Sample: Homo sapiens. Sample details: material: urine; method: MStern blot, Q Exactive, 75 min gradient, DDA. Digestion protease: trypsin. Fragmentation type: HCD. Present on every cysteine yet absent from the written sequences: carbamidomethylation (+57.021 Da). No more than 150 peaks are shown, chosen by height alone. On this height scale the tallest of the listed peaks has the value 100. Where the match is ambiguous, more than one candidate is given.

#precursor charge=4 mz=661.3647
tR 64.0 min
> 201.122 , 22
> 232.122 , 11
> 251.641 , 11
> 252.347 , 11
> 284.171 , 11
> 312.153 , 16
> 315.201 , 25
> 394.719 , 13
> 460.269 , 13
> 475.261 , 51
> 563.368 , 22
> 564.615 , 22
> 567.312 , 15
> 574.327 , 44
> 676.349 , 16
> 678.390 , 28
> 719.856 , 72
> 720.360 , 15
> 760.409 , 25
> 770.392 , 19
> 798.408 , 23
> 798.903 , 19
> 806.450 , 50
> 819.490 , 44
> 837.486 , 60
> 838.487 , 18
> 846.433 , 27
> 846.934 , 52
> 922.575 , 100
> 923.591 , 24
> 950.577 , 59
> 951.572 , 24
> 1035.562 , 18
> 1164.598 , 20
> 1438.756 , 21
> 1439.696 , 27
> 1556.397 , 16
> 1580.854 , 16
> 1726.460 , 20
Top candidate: AAQLRPISLPGVSSTEDLQDLFRK picked at isotope +1, 90%
Modified residues: none
Matched intensity: 57%
Protein: EF-hand calcium-binding domain-containing protein 14 (EFCAB14, O75071)
Location: 422-445
Organism: Homo sapiens
Order taken from the database: A1-S8, P10-V12, S14-D17, L21-K24
Assigned peaks: 201.122 IS internal, 394.719 y6-H2O++, 460.269 y7++, 563.368 y4, 564.615 y15+++, 676.349 y11++, 678.390 y5, 719.856 y12++, 720.360 y12++ isotope, 806.450 y6, 819.490 b8-H2O, 837.486 b8, 838.487 b8 isotope, 846.433 y15++, 846.934 y15++ isotope, 922.575 a9, 950.577 b9